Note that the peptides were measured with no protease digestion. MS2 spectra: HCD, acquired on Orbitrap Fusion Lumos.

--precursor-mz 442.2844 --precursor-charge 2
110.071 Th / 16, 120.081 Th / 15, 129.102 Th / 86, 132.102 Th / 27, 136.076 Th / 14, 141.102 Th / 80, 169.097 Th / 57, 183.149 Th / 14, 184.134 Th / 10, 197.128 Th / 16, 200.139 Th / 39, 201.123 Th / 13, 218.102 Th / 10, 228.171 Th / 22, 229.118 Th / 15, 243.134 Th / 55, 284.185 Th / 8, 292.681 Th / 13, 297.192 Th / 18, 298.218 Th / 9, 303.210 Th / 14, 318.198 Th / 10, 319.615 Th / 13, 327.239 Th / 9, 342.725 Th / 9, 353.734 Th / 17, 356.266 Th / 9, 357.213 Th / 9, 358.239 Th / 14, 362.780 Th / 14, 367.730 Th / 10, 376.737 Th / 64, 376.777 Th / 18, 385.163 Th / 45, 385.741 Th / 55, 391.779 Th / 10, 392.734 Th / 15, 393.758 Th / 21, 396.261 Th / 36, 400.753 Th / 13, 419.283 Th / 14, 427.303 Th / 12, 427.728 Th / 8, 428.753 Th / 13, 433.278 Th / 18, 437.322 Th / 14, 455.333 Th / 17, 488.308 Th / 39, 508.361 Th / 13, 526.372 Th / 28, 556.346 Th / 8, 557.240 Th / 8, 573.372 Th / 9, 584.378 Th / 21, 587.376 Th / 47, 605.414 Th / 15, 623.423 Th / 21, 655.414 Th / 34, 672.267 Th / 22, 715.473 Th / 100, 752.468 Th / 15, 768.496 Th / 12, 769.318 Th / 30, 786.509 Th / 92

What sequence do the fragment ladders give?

For the precursor at m/z 442.2844 in charge state 2+, the neutral mass is 882.554 Da.

With water plus a proton (19.018) as the starting point, the y ladder from the C-terminus reads:
y1 132.102: +113.084 = L/I
y ion 488.308: +356.206 = an unresolved gap
y ion 587.376: +99.068 = V
y ion 715.473: +128.097 = K
y ion 786.509: +71.036 = A
Step from the final y ion to the whole peptide (MH+): 97.05 = P

The b series goes from the N-terminus, and its starting value is a proton (1.007):
b2 169.097: +168.090 = a gap that fits A + P (order open)
b3 297.192: +128.095 = K
b4 396.261: +99.069 = V
b6 623.423: +227.162 = a gap that fits K + V (order open)
b7 752.468: +129.045 = E
From the last b ion up to MH+ less water: 113.08 = L/I

Sequence with mass gaps: PAKV[227.162 Da]EL. L is written for L/I.

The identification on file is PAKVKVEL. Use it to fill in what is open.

227.162: KV, 227.163 by calculation
Total: 882.554 Da calculated, 882.554 Da from the precursor.

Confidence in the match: 99%
Assigned peaks:
y1: 132.102
a2: 141.102
b2: 169.097
AK internal: 200.139
VE-CO internal: 201.123
KV internal: 228.171
VE internal: 229.118
y2-H2O: 243.134
b3: 297.192
b6-H2O 2+: 303.210
VKV internal: 327.239
KVK internal: 356.266
KVE internal: 357.213
y6 2+: 358.239
b7-H2O 2+: 367.730
b7 2+: 376.737
y7 2+: 393.758
b4: 396.261
AKVK internal: 427.303
p-H2O 2+: 433.278
KVKV internal: 455.333
y4: 488.308
y5: 587.376
b6-H2O: 605.414
b6: 623.423
y6: 715.473
b7: 752.468
y7-H2O: 768.496
y7: 786.509